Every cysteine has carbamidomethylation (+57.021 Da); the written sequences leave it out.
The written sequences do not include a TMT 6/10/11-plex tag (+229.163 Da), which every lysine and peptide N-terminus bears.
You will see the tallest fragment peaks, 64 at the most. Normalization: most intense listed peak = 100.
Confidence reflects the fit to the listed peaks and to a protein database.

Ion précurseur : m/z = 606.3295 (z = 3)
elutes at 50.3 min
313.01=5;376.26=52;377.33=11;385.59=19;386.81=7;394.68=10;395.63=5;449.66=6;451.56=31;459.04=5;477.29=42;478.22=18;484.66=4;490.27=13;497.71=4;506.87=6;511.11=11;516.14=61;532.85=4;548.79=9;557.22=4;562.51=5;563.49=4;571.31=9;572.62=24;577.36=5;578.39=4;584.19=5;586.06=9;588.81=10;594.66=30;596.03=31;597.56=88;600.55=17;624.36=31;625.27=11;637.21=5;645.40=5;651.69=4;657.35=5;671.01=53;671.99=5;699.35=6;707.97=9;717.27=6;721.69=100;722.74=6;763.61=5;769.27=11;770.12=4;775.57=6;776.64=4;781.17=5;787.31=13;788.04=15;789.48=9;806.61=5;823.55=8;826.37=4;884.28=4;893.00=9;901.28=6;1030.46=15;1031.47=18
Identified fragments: 721.69 b10(2+), 597.56 b8(2+), 516.14 b7(2+), 671.01 b9(2+), 376.26 y1, 477.29 y2, 624.36 y3, 451.56 b6(2+), 478.22 y2+i, 600.55 prec-H2O(3+), 1030.46 b7, 787.31 y4, 377.33 y1+i, 625.27 y3+i, 394.68 b5(2+), 571.31 b3-NH3, 699.35 b4-H2O, 717.27 b4
Possible sequences:
1. TEQEALEYFTK 99%
PTMs: only the fixed ones
Chemical formula: C77[13C]8H131N15[15N]2O26
Monoisotopic mass: 1815.9660 Da
Mass error: +0.4 ppm
Matched intensity: 60%
Bond coverage: 7 of 10
Protein match: Phosphatidylinositol 4,5-bisphosphate 3-kinase catalytic subunit alpha isoform (Pik3ca, P42337)
Position in protein: 1031-1041
Observed mass: 1815.967 Da
Residues the ladder does not order: T1-E4

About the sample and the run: The sample was prepared from Mus musculus. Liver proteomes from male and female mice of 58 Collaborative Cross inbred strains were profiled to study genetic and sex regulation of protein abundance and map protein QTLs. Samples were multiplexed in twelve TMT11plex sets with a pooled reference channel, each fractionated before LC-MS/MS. Sample conditions: material: liver; strain: Collaborative Cross inbred strains (mixed); mixed: 10 Collaborative Cross mice of both sexes plus pooled reference channel. Protein digestion was performed with trypsin. These are CID spectra acquired on Orbitrap Fusion Lumos. Fragment masses are of low resolution, good to about 0.5 m/z.